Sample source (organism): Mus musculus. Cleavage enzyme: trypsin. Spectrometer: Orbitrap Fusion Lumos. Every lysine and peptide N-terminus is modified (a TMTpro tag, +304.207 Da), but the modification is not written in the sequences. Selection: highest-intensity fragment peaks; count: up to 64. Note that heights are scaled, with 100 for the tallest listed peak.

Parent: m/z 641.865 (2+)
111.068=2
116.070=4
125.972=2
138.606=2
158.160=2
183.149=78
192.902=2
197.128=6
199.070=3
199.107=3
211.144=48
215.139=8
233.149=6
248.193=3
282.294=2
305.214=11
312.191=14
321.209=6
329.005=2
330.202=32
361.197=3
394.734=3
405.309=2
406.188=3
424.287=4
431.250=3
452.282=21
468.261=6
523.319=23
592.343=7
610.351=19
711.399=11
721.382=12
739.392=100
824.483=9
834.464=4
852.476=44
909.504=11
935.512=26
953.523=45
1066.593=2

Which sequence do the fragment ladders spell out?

The precursor ion (m/z 641.865, charge 2+) has a neutral mass of 1281.715 Da.

With water plus a proton (19.018) as the starting point, the y ladder from the C-terminus reads:
y2 233.149: +214.131 = a gap (could be L/I + T, in either order)
y3 330.202: +97.053 = P
y4 431.250: +101.048 = T
Subtract the last y ion from the whole peptide (MH+): 851.47 = a gap, not read here

The b ions, taken from the N-terminus, build up from a proton (1.007):
b1 452.282: +451.275 = F with the terminal +304.21
b2 523.319: +71.037 = A
b3 610.351: +87.032 = S
b4 739.392: +129.041 = E
b5 852.476: +113.084 = L/I
b6 953.523: +101.047 = T
MH+ - H2O - last b ion: 311.19 = a gap, not read here

What the steps support is FASELTP[gap 214.131]; they leave the rest open. Any L could be I.

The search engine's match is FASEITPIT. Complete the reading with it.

- IT: calculated 214.132, observed 214.131
The whole peptide comes to 1281.714 Da, against 1281.715 measured.

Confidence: very high
Assigned peaks: 183.149 int PI-CO, 199.107 int TP, 211.144 int PI, 215.139 y2-H2O, 233.149 y2, 305.214 cleaved tag, 312.191 y3-H2O, 330.202 y3, 424.287 a1, 431.250 y4, 452.282 b1, 523.319 b2, 592.343 b3-H2O, 610.351 b3, 711.399 a4, 721.382 b4-H2O, 739.392 b4, 824.483 a5, 834.464 b5-H2O, 852.476 b5, 935.512 b6-H2O, 953.523 b6